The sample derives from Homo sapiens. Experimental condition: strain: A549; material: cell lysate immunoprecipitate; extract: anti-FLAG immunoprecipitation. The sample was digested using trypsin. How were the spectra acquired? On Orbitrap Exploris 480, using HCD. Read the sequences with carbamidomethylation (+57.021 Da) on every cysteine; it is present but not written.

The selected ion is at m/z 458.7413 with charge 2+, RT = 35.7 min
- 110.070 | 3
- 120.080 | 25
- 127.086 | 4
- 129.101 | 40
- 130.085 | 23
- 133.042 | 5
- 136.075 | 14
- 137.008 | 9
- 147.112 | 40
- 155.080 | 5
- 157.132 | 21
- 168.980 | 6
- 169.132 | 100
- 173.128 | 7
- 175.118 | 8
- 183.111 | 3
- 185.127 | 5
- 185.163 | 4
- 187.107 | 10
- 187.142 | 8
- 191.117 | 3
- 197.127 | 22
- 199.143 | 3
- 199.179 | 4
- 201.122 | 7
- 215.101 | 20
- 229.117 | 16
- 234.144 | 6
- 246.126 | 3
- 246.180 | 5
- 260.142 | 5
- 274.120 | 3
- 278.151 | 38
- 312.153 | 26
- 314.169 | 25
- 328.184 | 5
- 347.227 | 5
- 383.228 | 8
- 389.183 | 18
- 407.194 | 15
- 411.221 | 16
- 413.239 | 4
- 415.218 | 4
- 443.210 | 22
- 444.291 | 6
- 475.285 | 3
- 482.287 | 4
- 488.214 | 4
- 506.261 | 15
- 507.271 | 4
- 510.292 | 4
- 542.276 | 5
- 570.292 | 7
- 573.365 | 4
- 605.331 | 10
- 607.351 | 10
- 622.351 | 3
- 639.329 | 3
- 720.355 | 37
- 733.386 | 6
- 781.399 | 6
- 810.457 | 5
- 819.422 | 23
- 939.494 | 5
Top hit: VPEALEMK - high; else PVEALEMK - very low
Chemical formula: C40H69N9O13S | Calculated mass: 915.4736 Da | Matched intensity: 52% | Bond coverage: 4 of 7 | Protein: Gamma-aminobutyric acid receptor subunit alpha-3 (GABRA3, P34903) | Species: Homo sapiens | Stretches of unproven order: V1-P2, E3-L5
Interpreted peaks (best match):
147.112: y1 +K
278.151: y2 +M
407.194: y3 +E
720.355: y6 +EAL
197.127: b2 +VP
510.292: b5 +EAL
639.329: b6 +E
129.101: y1-H2O
130.085: y1-NH3
260.142: y2-H2O
389.183: y3-H2O
169.132: a2
314.169: EAL internal
411.221: PEAL internal
443.210: EALE internal